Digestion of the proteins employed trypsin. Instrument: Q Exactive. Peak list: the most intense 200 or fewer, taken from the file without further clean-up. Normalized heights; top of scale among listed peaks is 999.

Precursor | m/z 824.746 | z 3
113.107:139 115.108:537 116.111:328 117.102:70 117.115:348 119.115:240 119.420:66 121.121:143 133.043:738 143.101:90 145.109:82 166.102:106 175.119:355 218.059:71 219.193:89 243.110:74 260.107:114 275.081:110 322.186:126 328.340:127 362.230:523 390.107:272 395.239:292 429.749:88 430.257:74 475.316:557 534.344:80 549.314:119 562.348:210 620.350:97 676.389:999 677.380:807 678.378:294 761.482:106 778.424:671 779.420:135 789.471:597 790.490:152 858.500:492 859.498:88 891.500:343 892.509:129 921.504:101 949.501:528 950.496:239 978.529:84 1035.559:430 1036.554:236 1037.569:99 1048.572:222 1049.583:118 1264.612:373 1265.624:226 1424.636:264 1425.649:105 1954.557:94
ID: (+304.21)-GISNLC(+57.02)VC(+57.02)GGDGSLTGANIFR
Probability correct: 99%
Modifications: an iTRAQ 8-plex tag on the N-terminus, carbamidomethylation on C6 and carbamidomethylation on C8
Calculated monoisotopic mass: 2471.2204 Da
Intensity explained: 85%
Cleavages seen: 17 of 20
Protein match: ATP-dependent 6-phosphofructokinase (PFK, A0A142G5I6)
Organism: Ctenopharyngodon idella
Observed mass: 2471.216 Da
Order not shown by the fragments: G9-D11, N18-I19
Fragment annotation:
175.119 → y1 +R
322.186 → y2 +F
549.314 → y4 +NI
620.350 → y5 +A
677.380 → y6 +G
778.424 → y7 +T
891.500 → y8 +L
978.529 → y9 +S
1035.559 → y10 +G
1264.612 → y13 +GGD
1424.636 → y14 +C(+57.02)
362.230 → b1 +(+304.21)-G
475.316 → b2 +I
562.348 → b3 +S
676.389 → b4 +N
789.471 → b5 +L
949.501 → b6 +C(+57.02)
1048.572 → b7 +V
534.344 → a3
761.482 → a5
921.504 → a6
218.059 → internal C(+57.02)G
243.110 → internal GAN
260.107 → internal C(+57.02)V
275.081 → internal C(+57.02)GG
390.107 → internal C(+57.02)GGD
133.043 → Imm-C(cam)
113.107 → tag reporter
115.108 → tag reporter
116.111 → tag reporter
117.102 → tag reporter
117.115 → tag reporter
119.115 → tag reporter
121.121 → tag reporter
678.378 → y6 13C
892.509 → y8 13C
950.496 → b6 13C
1036.554 → y10 13C
1049.583 → b7 13C
1265.624 → y13 13C
1425.649 → y14 13C